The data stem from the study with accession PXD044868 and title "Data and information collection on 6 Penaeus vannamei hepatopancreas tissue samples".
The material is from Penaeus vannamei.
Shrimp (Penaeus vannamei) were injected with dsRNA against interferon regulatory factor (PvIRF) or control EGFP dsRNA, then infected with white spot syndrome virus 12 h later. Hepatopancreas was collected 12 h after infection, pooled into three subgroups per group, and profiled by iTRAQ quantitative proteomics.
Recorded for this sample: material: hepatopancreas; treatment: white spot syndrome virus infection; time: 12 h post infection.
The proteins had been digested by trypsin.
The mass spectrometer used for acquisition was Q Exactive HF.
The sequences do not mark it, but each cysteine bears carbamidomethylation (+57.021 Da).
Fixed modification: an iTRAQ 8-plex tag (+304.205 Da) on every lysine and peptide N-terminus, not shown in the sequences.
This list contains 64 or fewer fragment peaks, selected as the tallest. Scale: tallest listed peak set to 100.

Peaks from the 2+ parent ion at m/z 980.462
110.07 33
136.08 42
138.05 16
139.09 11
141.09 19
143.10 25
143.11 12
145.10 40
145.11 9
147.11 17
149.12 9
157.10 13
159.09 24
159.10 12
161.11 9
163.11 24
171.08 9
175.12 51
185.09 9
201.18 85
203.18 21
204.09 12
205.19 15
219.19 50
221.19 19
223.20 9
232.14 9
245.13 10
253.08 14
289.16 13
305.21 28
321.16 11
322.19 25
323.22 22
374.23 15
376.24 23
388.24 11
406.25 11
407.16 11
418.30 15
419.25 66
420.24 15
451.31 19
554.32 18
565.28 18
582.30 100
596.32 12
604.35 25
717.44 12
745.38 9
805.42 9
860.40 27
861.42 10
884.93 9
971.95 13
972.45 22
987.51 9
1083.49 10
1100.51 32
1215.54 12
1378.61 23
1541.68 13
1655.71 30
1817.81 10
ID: NYYDQNFEPFYR
Assignment confidence: very high
Alternative assignments: none in contention
Elemental formula: C85[13C]7H122N21[15N]O26 | Monoisotopic mass: 1958.9106 Da | Bond coverage: 6 of 11 | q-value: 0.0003 | Protein's organism: Penaeus vannamei | Measured neutral mass: 1958.909 Da | Order not fixed by the main ion series: N6-E8, P9-Y11
Peak identities:
y4	582.30
b1	419.25
y1	175.12
immonium Y	136.08
y8	1100.51
b4	860.40
b8	1378.61
y7	972.45
y4-NH3	565.28
a2	554.32
prec-NH3++	971.95
y11	1541.68
y9	1215.54
int(YDQ)	407.16
y2-NH3	321.16
y8-NH3	1083.49
b3	745.38